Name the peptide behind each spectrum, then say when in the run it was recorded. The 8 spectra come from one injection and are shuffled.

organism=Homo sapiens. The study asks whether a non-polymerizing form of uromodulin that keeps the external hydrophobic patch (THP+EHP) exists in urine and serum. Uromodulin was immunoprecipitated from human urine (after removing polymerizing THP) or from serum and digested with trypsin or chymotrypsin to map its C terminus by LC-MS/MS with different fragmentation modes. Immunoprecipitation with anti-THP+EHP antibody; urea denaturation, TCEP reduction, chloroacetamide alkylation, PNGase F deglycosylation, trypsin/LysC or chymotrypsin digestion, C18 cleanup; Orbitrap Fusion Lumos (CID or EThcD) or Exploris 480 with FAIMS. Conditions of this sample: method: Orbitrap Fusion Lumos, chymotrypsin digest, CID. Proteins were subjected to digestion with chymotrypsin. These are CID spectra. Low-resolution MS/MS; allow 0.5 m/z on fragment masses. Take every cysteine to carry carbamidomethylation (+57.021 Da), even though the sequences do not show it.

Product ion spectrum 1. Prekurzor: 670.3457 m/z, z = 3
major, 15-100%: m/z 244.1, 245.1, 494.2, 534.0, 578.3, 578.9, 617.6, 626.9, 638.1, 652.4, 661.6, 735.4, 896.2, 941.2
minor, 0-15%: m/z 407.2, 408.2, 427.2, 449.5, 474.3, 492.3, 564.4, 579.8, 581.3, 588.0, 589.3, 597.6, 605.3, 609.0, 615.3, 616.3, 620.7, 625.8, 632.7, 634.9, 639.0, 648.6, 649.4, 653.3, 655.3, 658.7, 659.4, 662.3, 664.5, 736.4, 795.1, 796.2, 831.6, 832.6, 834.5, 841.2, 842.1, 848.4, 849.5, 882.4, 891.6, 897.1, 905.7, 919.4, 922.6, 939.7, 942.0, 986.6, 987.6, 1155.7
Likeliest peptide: KAQYEDIAQKSKAEAESL, secure, 99%
Peaks accounted for: b(16) 2+ (896.2) | y(12) 2+ (638.1) | y(17) 2+ (941.2) | b(6) (735.4) | b(17) 3+ (626.9) | b(15) 2+ (831.6) | b(14) 2+ (796.2) | b(7) (848.4) | b(6) isotope (736.4) | y(11) 2+ (581.3) | y(16) 2+ (905.7) | b(17) 2+ (939.7) | y(8) (834.5) | b(7) isotope (849.5) | b(4)-NH3 (474.3) | b(8) (919.4)
Elution time: 48.3 minutes

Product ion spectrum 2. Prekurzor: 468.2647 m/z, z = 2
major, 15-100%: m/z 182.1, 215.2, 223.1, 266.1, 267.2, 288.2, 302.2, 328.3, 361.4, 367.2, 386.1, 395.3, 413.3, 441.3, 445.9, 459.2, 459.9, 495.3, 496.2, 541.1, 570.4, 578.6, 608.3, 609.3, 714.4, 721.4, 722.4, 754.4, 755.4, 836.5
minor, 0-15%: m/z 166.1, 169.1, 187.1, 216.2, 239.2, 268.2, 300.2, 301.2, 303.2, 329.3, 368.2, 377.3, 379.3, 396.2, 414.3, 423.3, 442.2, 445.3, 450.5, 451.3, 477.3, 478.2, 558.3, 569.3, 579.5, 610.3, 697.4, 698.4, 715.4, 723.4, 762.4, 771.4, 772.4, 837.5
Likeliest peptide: VDLIQKGY, secure, 99%
Peaks accounted for: y(6) (721.4) | y(4) (495.3) | y(5) (608.3) | prec-H2O 2+ (459.2) | b(3) (328.3) | y(4) isotope (496.2) | b(2) (215.2) | y(5) isotope (609.3) | b(4) (441.3) | y(6) 2+ (361.4) | b(7) (754.4) | a(4) (413.3) | y(3) (367.2) | y(1) (182.1) | y(7) (836.5) | b(4) isotope (442.2) | b(6) (697.4) | y(4)-NH3 (478.2) | a(2) (187.1) | y(2) (239.2) | b(4)-H2O (423.3) | b(5) (569.3) | a(3) (300.2) | y(4)-H2O (477.3) | b(6) isotope (698.4)
Elution time: 38.4 minutes

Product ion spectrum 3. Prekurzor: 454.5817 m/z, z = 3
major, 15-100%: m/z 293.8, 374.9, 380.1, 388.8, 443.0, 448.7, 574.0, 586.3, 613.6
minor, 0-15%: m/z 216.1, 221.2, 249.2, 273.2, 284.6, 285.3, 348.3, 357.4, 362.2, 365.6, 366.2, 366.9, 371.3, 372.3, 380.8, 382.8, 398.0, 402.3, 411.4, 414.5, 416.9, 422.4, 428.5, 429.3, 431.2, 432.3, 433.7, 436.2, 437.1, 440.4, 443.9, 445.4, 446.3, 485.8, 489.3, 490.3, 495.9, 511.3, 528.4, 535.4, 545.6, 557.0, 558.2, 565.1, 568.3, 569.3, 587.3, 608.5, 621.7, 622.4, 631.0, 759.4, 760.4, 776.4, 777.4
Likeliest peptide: TNGVRTFPSVRQ, secure, 99%
Peaks accounted for: y(10) 2+ (574.0) | y(5) (586.3) | y(5) 2+ (293.8) | b(7) 2+ (388.8) | prec-H2O 3+ (448.7) | b(8) 2+ (437.1) | b(7) (776.4) | y(5) isotope (587.3) | y(11) 2+ (631.0) | b(2) (216.1) | y(4) (489.3) | y(8) 2+ (495.9) | y(5)-H2O (568.3) | b(7) isotope (777.4) | b(11) 2+ (608.5) | y(3) (402.3) | b(5) (528.4) | y(4) isotope (490.3) | y(5)-H2O isotope (569.3)
Elution time: 22.9 minutes

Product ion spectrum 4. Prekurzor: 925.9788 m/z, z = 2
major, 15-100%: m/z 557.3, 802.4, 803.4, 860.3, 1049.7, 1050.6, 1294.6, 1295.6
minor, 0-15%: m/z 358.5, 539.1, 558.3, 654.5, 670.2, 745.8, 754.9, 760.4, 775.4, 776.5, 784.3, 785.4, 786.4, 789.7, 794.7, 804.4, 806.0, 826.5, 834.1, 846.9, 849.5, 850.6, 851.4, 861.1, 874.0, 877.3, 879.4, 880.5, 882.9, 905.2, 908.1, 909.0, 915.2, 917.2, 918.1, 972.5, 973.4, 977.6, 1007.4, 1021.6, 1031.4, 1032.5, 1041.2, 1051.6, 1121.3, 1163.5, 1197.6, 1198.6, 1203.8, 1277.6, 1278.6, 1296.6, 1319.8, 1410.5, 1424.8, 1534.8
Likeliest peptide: SLKVEPPQGIPGDDTALN, secure, 99%
Peaks accounted for: y(8) (802.4) | b(10) (1049.7) | b(17) 2+ (860.3) | b(10) isotope (1050.6) | y(8) isotope (803.4) | y(13) (1294.6) | b(5) (557.3) | y(13) isotope (1295.6) | y(10) (972.5) | y(8)-NH3 (785.4) | b(8) (879.4) | b(5) isotope (558.3) | y(13)-NH3 (1277.6) | b(10)-NH3 (1032.5) | b(8) isotope (880.5) | y(8)-H2O (784.3) | y(10) isotope (973.4) | b(6) (654.5) | y(13)-NH3 isotope (1278.6) | b(15) (1534.8)
Elution time: 77.8 minutes

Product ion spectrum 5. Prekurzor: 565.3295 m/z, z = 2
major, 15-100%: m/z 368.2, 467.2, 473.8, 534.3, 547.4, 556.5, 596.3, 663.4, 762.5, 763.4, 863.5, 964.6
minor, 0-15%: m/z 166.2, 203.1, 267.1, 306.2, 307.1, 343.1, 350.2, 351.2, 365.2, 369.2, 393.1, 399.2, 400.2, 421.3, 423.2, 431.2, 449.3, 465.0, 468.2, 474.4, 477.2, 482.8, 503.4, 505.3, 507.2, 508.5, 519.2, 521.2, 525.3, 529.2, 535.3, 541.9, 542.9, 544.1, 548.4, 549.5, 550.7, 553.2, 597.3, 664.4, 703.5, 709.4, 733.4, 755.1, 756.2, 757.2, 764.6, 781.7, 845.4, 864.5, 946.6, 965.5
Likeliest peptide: IPPLLEVTTF, secure, 99%
Peaks accounted for: b(7) (762.5) | prec-H2O 2+ (556.5) | b(6) (663.4) | b(9) (964.6) | y(3) (368.2) | y(4) (467.2) | b(5) (534.3) | b(8) (863.5) | y(5) (596.3) | b(7) isotope (763.4) | y(2) (267.1) | b(9) isotope (965.5) | y(6) (709.4) | b(4) (421.3) | b(6) isotope (664.4) | b(9)-H2O (946.6) | y(1) (166.2) | y(4) isotope (468.2) | b(8) isotope (864.5) | b(5) isotope (535.3) | y(3) isotope (369.2) | y(4)-H2O (449.3) | y(3)-H2O (350.2) | y(5) isotope (597.3) | b(8)-H2O (845.4)
Elution time: 148.0 minutes

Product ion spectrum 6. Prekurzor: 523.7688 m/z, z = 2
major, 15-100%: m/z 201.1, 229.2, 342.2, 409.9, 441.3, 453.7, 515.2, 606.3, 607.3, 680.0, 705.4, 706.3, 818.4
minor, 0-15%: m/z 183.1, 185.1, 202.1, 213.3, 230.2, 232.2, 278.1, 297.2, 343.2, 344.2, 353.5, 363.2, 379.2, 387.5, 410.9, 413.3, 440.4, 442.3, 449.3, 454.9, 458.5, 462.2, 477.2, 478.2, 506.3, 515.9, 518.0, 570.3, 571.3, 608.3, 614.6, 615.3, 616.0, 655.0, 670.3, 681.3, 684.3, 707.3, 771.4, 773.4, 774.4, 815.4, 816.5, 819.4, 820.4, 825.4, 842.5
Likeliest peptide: DLLVENMGR, secure, 99%
Peaks accounted for: y(6) (705.4) | y(5) (606.3) | b(3) (342.2) | b(4) (441.3) | y(6) isotope (706.3) | y(5) isotope (607.3) | y(7) 2+ (409.9) | b(2) (229.2) | y(7) (818.4) | a(2) (201.1) | b(4) isotope (442.3) | y(4) (477.2) | b(5) (570.3) | y(4) isotope (478.2) | y(2) (232.2) | b(5) isotope (571.3) | b(7) (815.4) | y(3) (363.2) | a(4) (413.3) | b(7) isotope (816.5)
Elution time: 53.9 minutes

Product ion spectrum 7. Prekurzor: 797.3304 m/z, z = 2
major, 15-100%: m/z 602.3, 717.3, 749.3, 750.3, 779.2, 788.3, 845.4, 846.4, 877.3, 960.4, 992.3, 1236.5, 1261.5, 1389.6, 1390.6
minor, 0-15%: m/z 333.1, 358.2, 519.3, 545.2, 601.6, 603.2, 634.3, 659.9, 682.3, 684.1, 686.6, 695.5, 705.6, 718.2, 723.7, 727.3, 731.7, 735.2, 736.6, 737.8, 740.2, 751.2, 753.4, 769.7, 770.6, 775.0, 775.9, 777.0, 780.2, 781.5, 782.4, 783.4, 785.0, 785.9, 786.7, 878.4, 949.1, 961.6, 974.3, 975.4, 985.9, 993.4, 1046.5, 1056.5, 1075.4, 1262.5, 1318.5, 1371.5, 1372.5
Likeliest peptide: IEDPFDQDDWGAW, secure, 99%
Peaks accounted for: b(7) (845.4) | y(6) (749.3) | b(12) (1389.6) | y(8) (992.3) | b(5) (602.3) | y(7) (877.3) | b(6) (717.3) | b(10) (1261.5) | prec-H2O 2+ (788.3) | b(7) isotope (846.4) | b(8) (960.4) | y(10) (1236.5) | y(6) isotope (750.3) | b(12) isotope (1390.6) | b(9) (1075.4) | y(8) isotope (993.4) | b(3) (358.2) | y(5) (634.3) | y(4) (519.3) | b(11) (1318.5) | b(5) isotope (603.2) | y(7) isotope (878.4) | b(10) isotope (1262.5) | y(8)-NH3 (975.4) | b(6) isotope (718.2) | b(12)-NH3 (1372.5) | y(3) (333.1) | b(12)-H2O (1371.5) | y(8)-H2O (974.3)
Elution time: 155.4 minutes

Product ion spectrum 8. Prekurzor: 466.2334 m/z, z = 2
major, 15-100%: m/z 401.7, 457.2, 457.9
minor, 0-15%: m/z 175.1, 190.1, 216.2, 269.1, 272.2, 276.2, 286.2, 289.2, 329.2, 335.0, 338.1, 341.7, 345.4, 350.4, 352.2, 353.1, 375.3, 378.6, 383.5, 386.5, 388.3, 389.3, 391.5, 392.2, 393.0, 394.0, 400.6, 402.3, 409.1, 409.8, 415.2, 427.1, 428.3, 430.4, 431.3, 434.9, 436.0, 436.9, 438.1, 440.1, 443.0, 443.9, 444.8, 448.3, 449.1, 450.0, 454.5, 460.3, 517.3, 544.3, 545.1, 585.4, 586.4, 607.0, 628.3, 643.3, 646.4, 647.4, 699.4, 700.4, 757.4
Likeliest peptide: EREEVGGR, secure, 99%
Peaks accounted for: prec-H2O 2+ (457.2) | y(7) 2+ (401.7) | y(4) (388.3) | b(4) (544.3) | y(6) (646.4) | y(3) (289.2) | b(7) (757.4) | y(5) (517.3) | b(5) (643.3) | b(6) (700.4) | y(3)-NH3 (272.2) | b(3) (415.2) | b(2) (286.2) | y(1) (175.1) | b(2)-NH3 (269.1) | y(6) isotope (647.4) | y(6)-H2O (628.3) | y(4) isotope (389.3) | b(4) isotope (545.1)
Elution time: 0.9 minutes